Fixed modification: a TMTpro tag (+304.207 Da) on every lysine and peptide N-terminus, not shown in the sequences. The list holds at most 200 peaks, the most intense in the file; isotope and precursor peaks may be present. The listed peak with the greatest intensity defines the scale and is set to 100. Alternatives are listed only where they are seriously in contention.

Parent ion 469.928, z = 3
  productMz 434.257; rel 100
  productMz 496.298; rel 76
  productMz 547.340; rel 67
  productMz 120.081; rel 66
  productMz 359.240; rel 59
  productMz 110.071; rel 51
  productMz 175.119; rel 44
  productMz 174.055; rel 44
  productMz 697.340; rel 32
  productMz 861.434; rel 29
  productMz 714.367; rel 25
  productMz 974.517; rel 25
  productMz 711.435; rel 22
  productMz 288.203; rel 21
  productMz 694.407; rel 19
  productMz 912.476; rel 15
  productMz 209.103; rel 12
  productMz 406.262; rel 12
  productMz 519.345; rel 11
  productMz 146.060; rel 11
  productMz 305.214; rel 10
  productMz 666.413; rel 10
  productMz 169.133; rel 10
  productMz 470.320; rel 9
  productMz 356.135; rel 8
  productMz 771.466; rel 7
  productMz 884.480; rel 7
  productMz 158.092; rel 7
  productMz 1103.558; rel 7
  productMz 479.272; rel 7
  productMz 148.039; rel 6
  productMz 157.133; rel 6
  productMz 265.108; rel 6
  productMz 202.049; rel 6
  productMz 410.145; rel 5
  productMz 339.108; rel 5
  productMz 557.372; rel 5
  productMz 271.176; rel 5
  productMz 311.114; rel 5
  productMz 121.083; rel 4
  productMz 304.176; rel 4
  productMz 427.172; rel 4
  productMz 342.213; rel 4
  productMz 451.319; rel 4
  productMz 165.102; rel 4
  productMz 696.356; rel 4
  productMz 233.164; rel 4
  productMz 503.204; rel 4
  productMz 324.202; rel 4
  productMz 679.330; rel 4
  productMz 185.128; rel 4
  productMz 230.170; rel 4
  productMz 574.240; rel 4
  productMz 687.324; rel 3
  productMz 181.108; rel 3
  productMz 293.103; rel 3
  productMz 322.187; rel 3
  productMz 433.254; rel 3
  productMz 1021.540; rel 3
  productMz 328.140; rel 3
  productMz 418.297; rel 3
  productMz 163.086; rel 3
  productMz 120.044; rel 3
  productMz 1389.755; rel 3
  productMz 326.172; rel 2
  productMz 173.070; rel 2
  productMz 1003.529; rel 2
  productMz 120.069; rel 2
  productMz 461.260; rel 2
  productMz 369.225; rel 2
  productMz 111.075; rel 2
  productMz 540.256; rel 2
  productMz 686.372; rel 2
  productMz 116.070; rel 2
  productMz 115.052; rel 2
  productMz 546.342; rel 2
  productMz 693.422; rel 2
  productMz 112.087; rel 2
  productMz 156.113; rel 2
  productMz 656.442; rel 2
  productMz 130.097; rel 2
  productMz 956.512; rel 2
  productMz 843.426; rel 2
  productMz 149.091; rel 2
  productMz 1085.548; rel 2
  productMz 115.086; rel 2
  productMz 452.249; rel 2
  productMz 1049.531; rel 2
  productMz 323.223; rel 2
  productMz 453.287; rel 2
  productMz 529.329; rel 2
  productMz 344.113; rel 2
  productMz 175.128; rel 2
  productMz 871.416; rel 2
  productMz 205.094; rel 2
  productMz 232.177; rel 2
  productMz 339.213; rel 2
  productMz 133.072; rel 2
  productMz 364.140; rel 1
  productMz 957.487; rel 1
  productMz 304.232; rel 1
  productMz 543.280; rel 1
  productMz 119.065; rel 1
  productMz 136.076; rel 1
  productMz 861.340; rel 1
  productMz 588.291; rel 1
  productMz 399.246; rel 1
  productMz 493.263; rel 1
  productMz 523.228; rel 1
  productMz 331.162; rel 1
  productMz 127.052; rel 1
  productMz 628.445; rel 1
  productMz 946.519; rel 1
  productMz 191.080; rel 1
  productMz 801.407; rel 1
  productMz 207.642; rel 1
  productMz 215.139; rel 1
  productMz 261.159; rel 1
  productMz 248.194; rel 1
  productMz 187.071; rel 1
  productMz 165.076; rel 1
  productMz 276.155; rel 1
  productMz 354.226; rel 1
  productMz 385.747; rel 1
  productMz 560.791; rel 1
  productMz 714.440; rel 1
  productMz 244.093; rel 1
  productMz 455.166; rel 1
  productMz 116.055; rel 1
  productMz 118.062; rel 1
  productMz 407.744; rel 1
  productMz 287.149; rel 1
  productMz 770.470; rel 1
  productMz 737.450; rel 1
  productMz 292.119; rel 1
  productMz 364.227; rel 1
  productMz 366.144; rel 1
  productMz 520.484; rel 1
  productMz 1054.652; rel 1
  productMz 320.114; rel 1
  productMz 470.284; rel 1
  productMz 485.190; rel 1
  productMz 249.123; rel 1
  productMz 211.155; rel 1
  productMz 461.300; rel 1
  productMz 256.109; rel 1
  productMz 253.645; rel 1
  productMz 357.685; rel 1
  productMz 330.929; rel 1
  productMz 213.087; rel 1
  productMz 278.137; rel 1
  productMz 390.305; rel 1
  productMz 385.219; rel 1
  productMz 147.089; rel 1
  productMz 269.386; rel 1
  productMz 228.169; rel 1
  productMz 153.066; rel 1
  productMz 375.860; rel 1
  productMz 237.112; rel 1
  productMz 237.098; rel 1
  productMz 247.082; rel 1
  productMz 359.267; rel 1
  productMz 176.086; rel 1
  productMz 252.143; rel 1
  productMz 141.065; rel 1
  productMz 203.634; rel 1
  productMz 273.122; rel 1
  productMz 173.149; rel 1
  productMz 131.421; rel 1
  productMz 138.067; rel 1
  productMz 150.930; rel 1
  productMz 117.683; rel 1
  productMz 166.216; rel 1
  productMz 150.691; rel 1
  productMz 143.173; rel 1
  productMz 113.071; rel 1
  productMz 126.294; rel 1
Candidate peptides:
#1 ELFW(diox)HALR (fairly confident)
Molecular formula: C60[13C]7H99N15[15N]2O16
Monoisotopic mass: 1406.7631 Da
Share of listed intensity explained: 71%
Bond coverage: 7 of 7
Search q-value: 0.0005
Taxon: Mus musculus
Measured neutral mass: 1406.762 Da
Fragment annotation: 434.257 b1 | 496.298 y4 | 547.340 b2 | 120.081 imm F | 359.240 y3 | 110.071 imm H | 175.119 y1 | 697.340 y5-NH3 | 861.434 y6 | 714.367 y5 | 974.517 y7 | 288.203 y2 | 694.407 b3 | 912.476 b4 | 209.103 int HA | 406.262 a1 | 519.345 a2 | 305.214 cleaved tag | 666.413 a3 | 356.135 int W(diox)H | 884.480 a4 | 158.092 y1-NH3 | 479.272 y4-NH3 | 157.133 int AL-CO | 271.176 y2-NH3 | 121.083 imm F M+1 | 427.172 int W(diox)HA | 342.213 y3-NH3 | 233.164 int LF-CO | 503.204 int FW(diox)H | 185.128 int AL | 574.240 int FW(diox)HA | 181.108 int HA-CO | 322.187 int HAL | 1021.540 a5 | 328.140 int W(diox)H-CO | 111.075 imm H M+1 | 540.256 int W(diox)HAL | 112.087 imm R-NH3 | 1049.531 b5 | 529.329 b2-H2O | 957.487 y7-NH3 | 261.159 int LF | 560.791 b6^2+ | 366.144 int FW(diox) | 357.685 y5^2+

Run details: Sample species: Mus musculus. Recorded for this sample: strain: C57BL/6J; genotype: wild type; mixed in run: ages 6, 15, 24 and 30 months. Digested with trypsin. MS/MS acquired on Orbitrap Fusion Lumos.